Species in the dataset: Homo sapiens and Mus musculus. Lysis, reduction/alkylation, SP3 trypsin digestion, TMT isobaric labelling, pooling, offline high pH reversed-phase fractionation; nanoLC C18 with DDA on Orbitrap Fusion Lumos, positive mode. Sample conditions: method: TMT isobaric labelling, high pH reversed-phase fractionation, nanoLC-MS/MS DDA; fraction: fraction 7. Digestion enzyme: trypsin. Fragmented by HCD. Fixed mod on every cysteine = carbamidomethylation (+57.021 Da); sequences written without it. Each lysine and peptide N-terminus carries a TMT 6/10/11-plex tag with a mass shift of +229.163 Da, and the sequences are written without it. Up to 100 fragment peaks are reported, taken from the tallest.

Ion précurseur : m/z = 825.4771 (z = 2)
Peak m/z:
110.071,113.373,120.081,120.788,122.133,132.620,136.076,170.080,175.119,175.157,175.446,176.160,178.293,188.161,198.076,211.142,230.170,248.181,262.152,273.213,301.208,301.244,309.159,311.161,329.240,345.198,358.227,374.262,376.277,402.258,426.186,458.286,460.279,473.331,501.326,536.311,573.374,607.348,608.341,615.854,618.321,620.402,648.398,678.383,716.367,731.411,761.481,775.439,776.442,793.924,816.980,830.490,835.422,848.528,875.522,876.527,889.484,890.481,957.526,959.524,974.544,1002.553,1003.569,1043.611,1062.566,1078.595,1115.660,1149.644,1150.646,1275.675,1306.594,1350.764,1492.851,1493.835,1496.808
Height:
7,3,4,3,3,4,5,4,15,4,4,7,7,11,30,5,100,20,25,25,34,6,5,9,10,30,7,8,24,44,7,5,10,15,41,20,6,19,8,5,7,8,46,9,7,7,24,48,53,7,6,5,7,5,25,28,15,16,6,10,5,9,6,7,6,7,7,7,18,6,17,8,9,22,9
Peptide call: ATVFLNPAACK, 99%
PTMs: only the fixed ones
Molecular formula: C69[13C]8H126N16[15N]2O19S
Calculated monoisotopic mass: 1648.9376 Da
Explained intensity: 51%
Bond coverage: 10 of 10
Assignments: 120.081 (imm F), 230.170 (intact tag), 273.213 (a1+), 301.208 (b1+), 374.262 (a2+), 376.277 (y1+), 402.258 (b2+), 473.331 (a3+), 501.326 (b3+), 536.311 (y2+), 607.348 (y3+), 620.402 (a4+), 648.398 (b4+), 678.383 (y4+), 761.481 (b5+), 775.439 (y5+), 816.980 (parent-NH3++), 875.522 (b6+), 889.484 (y6+), 890.481 (y6+ iso1), 1002.553 (y7+), 1043.611 (b8+), 1149.644 (y8+)